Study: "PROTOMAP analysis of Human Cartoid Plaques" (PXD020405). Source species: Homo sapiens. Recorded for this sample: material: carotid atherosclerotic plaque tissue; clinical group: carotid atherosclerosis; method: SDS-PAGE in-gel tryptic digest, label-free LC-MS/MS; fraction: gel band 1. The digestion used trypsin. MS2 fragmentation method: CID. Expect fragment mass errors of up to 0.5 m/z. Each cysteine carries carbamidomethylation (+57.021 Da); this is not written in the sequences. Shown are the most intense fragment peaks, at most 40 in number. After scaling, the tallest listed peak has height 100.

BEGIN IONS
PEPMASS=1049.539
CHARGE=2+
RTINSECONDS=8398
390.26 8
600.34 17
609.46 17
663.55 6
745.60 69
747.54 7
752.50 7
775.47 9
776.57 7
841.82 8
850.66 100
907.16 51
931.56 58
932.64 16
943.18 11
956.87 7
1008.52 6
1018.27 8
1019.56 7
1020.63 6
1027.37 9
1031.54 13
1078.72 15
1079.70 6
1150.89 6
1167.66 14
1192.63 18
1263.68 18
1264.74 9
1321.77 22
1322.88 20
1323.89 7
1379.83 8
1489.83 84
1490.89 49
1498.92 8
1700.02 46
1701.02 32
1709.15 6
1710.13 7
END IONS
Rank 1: GEVLPLPEANFPSFPLPHH
Assignment confidence: 99%
Mods: none; Intensity explained: 81%; Backbone bonds with an ion: 12 of 18; Source protein: Histidine-rich glycoprotein (HRG, P04196); Precursor neutral mass: 2097.063 Da; Cleavage: one end was not made by the enzyme; Residues whose order the peaks leave open: G1-E2, P5-L6, P7-E8, P15-L16, P17-H19
Peak annotations: {"y(3)": 390.26, "y(5)": 600.34, "b(6)": 609.46, "y(13)^2": 745.60, "y(6)": 747.54, "y(15)^2": 850.66, "y(16)^2": 907.16, "y(8)": 931.56, "y(8) iso1": 932.64, "y(17)^2": 956.87, "b(10)": 1020.63, "y(9)": 1078.72, "y(9) iso1": 1079.70, "b(11)": 1167.66, "y(10)": 1192.63, "y(11)": 1263.68, "b(12)": 1264.74, "y(13)": 1489.83, "y(13) iso1": 1490.89, "b(14)": 1498.92, "y(15)": 1700.02, "y(15) iso1": 1701.02, "b(16)": 1709.15, "b(16) iso1": 1710.13}